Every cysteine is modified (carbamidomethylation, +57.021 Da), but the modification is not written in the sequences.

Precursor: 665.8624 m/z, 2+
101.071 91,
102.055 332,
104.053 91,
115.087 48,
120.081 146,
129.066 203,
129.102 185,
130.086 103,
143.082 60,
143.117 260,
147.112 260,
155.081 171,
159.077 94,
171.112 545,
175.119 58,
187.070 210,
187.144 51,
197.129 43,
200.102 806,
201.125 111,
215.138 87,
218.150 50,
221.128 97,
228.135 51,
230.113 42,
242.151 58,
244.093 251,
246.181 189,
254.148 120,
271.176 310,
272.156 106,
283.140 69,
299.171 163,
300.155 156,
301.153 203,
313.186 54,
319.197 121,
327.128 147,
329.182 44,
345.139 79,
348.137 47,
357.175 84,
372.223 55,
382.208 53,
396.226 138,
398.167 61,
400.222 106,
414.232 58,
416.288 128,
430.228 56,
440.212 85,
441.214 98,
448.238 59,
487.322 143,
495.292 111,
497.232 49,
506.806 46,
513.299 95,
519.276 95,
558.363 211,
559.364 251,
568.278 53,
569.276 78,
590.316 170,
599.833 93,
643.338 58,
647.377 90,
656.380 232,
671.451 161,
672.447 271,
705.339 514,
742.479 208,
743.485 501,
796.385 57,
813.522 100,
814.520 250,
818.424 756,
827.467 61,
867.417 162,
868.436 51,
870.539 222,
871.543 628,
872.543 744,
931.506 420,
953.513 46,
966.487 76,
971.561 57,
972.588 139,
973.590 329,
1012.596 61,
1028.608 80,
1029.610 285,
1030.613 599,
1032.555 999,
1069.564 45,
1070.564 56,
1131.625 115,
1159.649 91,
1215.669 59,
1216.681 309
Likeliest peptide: GAAVTLLDAAETAK
Confidence in the match: secure
Modifications: none
Chemical formula: C57H99N15O21
Monoisotopic mass: 1329.7140 Da
Mass error: -2.8 ppm
Share of listed intensity explained: 37%
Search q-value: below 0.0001
Precursor neutral mass: 1329.710 Da
Order not fixed by the main ion series: G1-A2
What each peak is: 147.112 -> y1 | 218.150 -> y2 | 319.197 -> y3 | 448.238 -> y4 | 519.276 -> y5 | 590.316 -> y6 | 705.339 -> y7 | 818.424 -> y8 | 931.506 -> y9 | 1032.555 -> y10 | 1131.625 -> y11 | 129.066 -> b2 | 200.102 -> b3 | 299.171 -> b4 | 400.222 -> b5 | 513.299 -> b6 | 129.102 -> y1-H2O | 130.086 -> y1-NH3 | 201.125 -> y2-NH3 | 430.228 -> y4-H2O | 382.208 -> b5-H2O | 495.292 -> b6-H2O | 101.071 -> a2 | 271.176 -> a4 | 372.223 -> a5 | 242.151 -> int. AAV | 102.055 -> imm(E)
Further peaks fit a co-eluting peptide: LGEGTGAALAAGIVK/2 at m/z 664.38, with 171.112 -> b2 | 246.181 -> y2 | 300.155 -> b3 | 357.175 -> b4 | 416.288 -> y4 | 487.322 -> y5 | 558.363 -> y6 | 742.479 -> y8 | 813.522 -> y9 | 870.539 -> y10 | 1028.608 -> y12

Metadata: Protein cleavage by trypsin. Instrument used: Orbitrap Exploris 480. Fragmentation used: HCD.